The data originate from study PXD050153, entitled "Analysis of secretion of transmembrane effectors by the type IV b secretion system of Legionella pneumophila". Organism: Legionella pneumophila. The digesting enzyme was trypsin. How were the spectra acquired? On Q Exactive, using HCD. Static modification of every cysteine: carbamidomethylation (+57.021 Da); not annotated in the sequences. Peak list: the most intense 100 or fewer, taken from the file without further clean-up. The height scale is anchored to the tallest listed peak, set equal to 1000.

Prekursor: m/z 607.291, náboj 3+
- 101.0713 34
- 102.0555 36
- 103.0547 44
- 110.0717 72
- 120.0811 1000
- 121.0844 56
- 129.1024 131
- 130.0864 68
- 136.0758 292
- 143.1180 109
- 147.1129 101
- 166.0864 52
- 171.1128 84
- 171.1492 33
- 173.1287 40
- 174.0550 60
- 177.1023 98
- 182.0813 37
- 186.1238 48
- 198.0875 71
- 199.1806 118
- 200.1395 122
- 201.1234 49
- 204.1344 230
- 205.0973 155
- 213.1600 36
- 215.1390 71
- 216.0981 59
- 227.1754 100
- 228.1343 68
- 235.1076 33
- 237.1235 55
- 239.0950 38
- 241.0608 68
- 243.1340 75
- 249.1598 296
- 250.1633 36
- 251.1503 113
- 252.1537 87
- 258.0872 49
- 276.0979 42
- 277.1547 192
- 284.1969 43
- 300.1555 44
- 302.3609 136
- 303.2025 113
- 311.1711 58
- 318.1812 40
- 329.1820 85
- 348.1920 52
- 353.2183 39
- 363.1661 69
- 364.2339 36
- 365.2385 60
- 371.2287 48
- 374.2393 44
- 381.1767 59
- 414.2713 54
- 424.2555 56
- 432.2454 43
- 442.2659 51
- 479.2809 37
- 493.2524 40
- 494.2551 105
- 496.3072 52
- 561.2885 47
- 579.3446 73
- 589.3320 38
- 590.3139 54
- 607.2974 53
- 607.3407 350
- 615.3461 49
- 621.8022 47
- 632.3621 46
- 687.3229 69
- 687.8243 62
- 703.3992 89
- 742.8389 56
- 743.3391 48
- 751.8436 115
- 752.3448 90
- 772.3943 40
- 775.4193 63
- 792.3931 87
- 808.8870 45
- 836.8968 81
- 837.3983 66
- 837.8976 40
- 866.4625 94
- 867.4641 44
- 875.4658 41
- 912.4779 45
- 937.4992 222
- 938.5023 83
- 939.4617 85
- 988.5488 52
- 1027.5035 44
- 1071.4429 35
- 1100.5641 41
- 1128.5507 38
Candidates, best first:
- FGIEMNTDHTLEEVGK [99%]
Modified residues: none
Calculated mass: 1818.8458 Da
Bond coverage: 14 of 15
Measured neutral mass: 1818.851 Da
Fragment annotation: imm F = 120.0811; y2 = 204.1344; b2 = 205.0973; y1-H2O = 129.1024; y13^2+ = 751.8436; y3 = 303.2025; y1 = 147.1129; a2 = 177.1023; y13^2+ iso1 = 752.3448; y15^2+ = 836.8968; imm H = 110.0717; y12^2+ = 687.3229; y1-NH3 = 130.0864; y15^2+ iso1 = 837.3983; y7 = 775.4193; y12^2+ iso1 = 687.8243; imm F iso1 = 121.0844; y13-H2O^2+ = 742.8389; y2-H2O = 186.1238; y13-H2O^2+ iso1 = 743.3391; y5 = 561.2885; y11^2+ = 621.8022; y8 = 912.4779; GIE internal = 300.1555; y9 = 1027.5035; y4 = 432.2454; b3 = 318.1812; y15^2+ iso2 = 837.8976; y10 = 1128.5507; imm E = 102.0555